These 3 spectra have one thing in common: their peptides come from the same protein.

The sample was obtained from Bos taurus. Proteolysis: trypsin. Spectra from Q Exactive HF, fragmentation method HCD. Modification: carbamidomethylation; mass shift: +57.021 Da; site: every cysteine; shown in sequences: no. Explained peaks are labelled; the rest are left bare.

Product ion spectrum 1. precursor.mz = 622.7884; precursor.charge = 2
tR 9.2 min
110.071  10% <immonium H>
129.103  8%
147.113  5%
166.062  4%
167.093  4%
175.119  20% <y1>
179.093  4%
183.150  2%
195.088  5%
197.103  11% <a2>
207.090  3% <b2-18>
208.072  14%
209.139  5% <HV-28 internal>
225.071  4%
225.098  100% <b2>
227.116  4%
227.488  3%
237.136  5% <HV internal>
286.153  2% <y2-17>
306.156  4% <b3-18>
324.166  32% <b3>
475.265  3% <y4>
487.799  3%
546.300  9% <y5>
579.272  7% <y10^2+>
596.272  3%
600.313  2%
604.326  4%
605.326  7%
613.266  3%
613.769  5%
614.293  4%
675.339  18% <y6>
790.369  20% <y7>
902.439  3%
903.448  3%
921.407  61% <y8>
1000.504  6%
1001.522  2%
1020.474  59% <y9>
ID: SHVMDEATAQR (99%)

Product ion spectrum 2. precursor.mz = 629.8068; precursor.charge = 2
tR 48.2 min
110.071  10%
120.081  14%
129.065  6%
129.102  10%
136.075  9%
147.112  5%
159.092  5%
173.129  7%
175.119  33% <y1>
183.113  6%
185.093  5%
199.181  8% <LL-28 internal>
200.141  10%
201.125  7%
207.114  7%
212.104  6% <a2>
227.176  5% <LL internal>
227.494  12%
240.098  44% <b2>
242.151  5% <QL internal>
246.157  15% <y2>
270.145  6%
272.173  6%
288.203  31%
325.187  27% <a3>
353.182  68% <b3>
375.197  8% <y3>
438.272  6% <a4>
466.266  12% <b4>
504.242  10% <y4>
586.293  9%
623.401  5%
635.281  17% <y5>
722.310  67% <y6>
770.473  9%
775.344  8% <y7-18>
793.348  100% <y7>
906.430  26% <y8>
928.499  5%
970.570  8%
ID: [Gln->pyro-Glu]-QQLLASMEEAR (99%)

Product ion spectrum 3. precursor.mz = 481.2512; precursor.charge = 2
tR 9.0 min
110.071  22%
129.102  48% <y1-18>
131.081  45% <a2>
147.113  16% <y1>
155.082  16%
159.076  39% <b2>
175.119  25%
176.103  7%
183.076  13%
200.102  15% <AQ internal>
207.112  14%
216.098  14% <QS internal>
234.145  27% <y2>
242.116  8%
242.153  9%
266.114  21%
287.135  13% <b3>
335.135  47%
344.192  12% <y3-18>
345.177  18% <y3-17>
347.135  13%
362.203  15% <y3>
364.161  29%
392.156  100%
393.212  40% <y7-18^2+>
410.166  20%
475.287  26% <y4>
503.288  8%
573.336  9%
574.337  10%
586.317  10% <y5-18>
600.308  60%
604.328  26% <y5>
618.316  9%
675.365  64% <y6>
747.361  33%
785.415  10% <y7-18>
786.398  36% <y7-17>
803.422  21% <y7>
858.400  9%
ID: SAQAELQSK (99%)

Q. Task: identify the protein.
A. Plectin (PLEC, A0A3Q1MRS3).